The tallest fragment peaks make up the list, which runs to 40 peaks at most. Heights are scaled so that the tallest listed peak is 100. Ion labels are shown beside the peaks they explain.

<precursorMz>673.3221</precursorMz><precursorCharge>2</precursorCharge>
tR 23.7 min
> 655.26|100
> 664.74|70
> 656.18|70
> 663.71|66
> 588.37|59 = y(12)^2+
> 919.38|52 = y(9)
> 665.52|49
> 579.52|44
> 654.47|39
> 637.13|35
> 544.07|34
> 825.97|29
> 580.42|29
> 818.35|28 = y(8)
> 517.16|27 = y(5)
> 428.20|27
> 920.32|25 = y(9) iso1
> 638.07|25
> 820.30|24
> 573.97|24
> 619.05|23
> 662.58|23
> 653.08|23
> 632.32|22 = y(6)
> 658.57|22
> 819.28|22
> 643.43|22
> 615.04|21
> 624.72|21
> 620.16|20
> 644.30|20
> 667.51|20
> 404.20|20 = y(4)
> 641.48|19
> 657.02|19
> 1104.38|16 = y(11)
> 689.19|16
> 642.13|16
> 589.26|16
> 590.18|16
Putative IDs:
#1 VAAGQTGEDLGGDR | 99%
Molecular formula: C53H88N18O23; Intensity explained: 20%; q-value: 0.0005

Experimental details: Enzyme: trypsin. The spectra were recorded with CID fragmentation. The fragment scans are low resolution (about ±0.5 m/z).